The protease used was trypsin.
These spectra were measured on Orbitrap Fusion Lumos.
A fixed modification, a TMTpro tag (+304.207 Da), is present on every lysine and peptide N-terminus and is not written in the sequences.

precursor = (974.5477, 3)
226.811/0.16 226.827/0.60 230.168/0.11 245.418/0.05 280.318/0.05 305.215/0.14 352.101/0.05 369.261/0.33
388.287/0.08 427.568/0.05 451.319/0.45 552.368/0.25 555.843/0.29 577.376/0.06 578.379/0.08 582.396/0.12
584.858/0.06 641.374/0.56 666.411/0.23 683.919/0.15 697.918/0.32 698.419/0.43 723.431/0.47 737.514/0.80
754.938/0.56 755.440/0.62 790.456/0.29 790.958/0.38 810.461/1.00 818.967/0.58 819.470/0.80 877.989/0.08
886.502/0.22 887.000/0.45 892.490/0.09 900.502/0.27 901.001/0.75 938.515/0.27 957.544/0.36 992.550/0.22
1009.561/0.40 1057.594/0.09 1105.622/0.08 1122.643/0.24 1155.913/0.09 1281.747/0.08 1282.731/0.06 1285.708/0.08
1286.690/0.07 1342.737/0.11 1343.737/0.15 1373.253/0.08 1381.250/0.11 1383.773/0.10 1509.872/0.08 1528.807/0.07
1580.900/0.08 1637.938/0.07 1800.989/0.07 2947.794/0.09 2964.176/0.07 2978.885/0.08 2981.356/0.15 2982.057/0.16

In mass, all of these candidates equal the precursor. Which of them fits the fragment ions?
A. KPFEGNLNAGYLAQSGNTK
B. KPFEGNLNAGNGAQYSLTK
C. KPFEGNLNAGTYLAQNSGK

A

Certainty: high
Annotation: 305.215 [intact tag]; 369.261 [b1^2]; 451.319 [y1]; 552.368 [y2]; 555.843 [b4^2]; 641.374 [b6^2]; 666.411 [y3]; 697.918 [b7^2]; 698.419 [b7^2 isotope]; 723.431 [y4]; 737.514 [b1]; 754.938 [b8^2]; 755.440 [b8^2 isotope]; 790.456 [b9^2]; 790.958 [b9^2 isotope]; 810.461 [y5]; 818.967 [b10^2]; 819.470 [b10^2 isotope]; 900.502 [b11^2]; 938.515 [y6]; 992.550 [b13^2]; 1009.561 [y7]; 1105.622 [y8-17]; 1122.643 [y8]; 1281.747 [b6]; 1285.708 [y9]; 1342.737 [y10]; 1343.737 [y10 isotope]